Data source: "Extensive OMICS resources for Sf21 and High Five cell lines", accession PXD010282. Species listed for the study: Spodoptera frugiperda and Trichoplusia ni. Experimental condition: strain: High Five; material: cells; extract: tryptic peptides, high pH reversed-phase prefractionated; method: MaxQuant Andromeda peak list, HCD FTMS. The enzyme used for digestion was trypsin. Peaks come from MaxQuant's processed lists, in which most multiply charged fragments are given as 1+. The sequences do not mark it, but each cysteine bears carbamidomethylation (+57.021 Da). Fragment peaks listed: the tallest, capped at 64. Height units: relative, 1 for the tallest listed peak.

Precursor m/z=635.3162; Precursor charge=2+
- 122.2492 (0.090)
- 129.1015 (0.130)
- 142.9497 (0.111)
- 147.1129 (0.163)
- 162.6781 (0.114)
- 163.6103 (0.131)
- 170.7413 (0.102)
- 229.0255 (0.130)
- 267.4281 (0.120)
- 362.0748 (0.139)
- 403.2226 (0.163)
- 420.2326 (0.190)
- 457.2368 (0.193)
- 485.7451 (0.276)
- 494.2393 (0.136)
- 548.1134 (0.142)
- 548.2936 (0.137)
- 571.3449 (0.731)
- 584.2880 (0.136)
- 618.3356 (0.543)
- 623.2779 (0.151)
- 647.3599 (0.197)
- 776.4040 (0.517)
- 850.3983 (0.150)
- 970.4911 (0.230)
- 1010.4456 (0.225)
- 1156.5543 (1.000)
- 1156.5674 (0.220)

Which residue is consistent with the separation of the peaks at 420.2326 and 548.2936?
The interval measures 128.0610 and matches glutamine (Q), residue mass 128.0586.

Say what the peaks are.
  147.1129 y(1)
  420.2326 y(3)
  548.2936 y(4)
  647.3599 y(5)
  776.4040 y(6)
  457.2368 y(7)++
  970.4911 y(8)
  485.7451 y(8)++
  1156.5543 y(10)
  494.2393 b(5)
  623.2779 b(6)
  850.3983 b(8)
  1010.4456 b(9)

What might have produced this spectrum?
IGEGHEVQCLK (prob. 99%)

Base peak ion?
It is y(10) at m/z 1156.5543: the last 10 residues (GEGHEVQCLK), charge 1+.